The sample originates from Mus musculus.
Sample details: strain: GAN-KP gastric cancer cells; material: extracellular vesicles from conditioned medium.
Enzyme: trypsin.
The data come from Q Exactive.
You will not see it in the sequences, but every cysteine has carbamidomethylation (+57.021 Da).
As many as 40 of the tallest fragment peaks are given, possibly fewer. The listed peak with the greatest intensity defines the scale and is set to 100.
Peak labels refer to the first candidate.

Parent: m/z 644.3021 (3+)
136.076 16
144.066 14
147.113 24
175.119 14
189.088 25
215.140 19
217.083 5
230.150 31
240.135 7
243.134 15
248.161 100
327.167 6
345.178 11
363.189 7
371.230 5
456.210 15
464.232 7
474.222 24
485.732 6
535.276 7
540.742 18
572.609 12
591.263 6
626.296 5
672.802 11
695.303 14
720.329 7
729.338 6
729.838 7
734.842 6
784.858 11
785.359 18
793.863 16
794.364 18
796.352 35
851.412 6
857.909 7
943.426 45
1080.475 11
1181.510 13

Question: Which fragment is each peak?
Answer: 147.113 is y1 +K, 248.161 is y2 +T, 363.189 is y3 +D, 464.232 is y4 +T, 535.276 is y5 +A, 695.303 is y6 +C, 796.352 is y7 +T, 943.426 is y8 +F, 1080.475 is y9 +H, 540.742 is y9++, 1181.510 is y10 +T, 591.263 is y10++, 672.802 is y11++ +Y, 729.338 is y12++ +I, 793.863 is y13++ +E, 857.909 is y14++ +K, 217.083 is b2 +DT, 345.178 is b3 +K, 474.222 is b4 +E, 851.412 is b7 +IYT, 784.858 is b13++, 230.150 is y2-H2O, 720.329 is y12-H2O++, 785.359 is y13-NH3++, 327.167 is b3-H2O, 456.210 is b4-H2O, 485.732 is b8-H2O++, 189.088 is a2, 215.140 is int. EI-CO, 243.134 is int. EI, 371.230 is int. KEI, 136.076 is imm. Y, 729.838 is y12++ isotope, 794.364 is y13++ isotope

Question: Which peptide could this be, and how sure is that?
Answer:
  DTKEIYTHFTCATDTK, 99%

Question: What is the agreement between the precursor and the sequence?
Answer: The calculated value is m/z 644.2999, and the resulting error is +3.4 ppm.

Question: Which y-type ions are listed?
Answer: y1, y2, y3, y4, y5, y6, y7, y8, y9, y10, y11, y12, y13 and y14.